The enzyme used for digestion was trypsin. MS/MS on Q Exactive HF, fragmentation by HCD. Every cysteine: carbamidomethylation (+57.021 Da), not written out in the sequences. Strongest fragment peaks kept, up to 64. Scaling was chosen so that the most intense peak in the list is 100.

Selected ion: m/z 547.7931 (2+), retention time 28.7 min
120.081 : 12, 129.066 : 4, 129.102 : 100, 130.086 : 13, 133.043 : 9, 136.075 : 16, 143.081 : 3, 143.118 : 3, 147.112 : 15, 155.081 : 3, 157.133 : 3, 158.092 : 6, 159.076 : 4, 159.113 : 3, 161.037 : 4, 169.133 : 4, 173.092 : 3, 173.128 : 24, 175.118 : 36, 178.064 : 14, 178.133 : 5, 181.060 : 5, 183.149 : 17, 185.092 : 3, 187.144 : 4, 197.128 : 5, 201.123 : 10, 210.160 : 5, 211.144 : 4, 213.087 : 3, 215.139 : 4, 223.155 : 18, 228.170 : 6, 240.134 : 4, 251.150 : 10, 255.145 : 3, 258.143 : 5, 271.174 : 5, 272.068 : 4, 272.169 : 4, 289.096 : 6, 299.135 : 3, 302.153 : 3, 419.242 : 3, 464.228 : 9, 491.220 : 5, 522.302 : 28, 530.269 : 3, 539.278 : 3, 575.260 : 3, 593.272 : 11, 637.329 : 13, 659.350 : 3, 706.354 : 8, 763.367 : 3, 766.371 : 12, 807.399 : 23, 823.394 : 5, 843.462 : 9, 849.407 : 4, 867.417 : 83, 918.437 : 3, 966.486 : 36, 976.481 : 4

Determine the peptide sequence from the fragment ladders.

The precursor's neutral mass is 1093.572 Da, given m/z 547.7931 and charge 2+.

y series from the C-terminal end, starting value H2O + H+ (19.018):
y1 175.118: +156.100 = R
y? 522.302: +347.184 = residues left unassigned
y? 637.329: +115.027 = D
y? 766.371: +129.042 = E
y? 867.417: +101.046 = T
y? 966.486: +99.069 = V
Taking the last y ion from MH+ leaves 128.09 = K

Reading, N- to C-terminus: KVTED<347.184>R (unresolved stretches are given as masses).

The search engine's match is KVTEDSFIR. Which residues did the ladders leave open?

347.184 Da is SFI, whose residues add up to 347.185.
Peptide mass: 1093.577 Da (calculated).

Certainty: 99%
Fragment annotation:
m/z 120.081: imm F
m/z 158.092: y(1)-17
m/z 173.128: internal VT-28
m/z 175.118: y(1)
m/z 201.123: internal VT
m/z 210.160: b(2)-18
m/z 211.144: b(2)-17
m/z 228.170: b(2)
m/z 271.174: y(2)-17
m/z 522.302: y(4)
m/z 539.278: p-17^2
m/z 637.329: y(5)
m/z 766.371: y(6)
m/z 849.407: y(7)-18
m/z 867.417: y(7)
m/z 966.486: y(8)